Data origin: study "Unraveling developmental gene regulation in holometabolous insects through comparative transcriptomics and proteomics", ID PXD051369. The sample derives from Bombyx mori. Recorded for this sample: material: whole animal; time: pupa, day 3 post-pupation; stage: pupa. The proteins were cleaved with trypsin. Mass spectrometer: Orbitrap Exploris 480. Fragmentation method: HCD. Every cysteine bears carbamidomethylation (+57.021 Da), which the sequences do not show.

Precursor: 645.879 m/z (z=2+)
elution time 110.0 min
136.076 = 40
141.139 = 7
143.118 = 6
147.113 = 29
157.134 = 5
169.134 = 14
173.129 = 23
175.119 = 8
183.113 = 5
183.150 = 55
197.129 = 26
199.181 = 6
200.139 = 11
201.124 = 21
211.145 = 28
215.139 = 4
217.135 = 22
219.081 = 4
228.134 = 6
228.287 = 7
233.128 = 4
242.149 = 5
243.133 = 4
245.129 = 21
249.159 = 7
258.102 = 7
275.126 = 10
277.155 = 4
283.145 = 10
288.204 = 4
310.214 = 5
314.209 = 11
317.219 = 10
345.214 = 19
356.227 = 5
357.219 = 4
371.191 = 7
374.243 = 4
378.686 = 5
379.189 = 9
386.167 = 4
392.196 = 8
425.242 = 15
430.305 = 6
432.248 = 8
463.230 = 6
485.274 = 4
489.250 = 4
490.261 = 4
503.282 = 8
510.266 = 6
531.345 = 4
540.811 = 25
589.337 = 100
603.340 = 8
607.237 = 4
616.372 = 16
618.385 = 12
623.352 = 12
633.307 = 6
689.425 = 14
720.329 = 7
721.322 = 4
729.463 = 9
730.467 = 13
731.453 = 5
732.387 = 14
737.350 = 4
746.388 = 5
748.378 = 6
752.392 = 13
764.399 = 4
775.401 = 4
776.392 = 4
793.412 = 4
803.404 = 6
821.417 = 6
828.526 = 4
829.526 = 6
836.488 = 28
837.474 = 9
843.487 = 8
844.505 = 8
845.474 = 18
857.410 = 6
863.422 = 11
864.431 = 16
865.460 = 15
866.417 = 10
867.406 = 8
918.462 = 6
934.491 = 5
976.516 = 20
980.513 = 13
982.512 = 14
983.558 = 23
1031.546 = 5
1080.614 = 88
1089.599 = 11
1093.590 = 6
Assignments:
y1 +K: 147.11
y3 +GI: 317.22
y4 +L: 430.31
y5 +T: 531.35
y6 +S: 618.39
y7 +A: 689.43
y7^2: 345.21
y8 +F: 836.49
y9 +F: 983.56
y10 +P: 1080.61
y10^2: 540.81
y11^2 +P: 589.34
b2 +LP: 211.15
a2: 183.15
int(PFF): 392.20
int(PPFF): 489.25
Matches: {"LPPFFASTLGIK": "very high"}
Formula: C64H99N13O15
Explained intensity: 38%
Backbone bonds with an ion: 10 of 11
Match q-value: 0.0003
Neutral mass: 1289.743 Da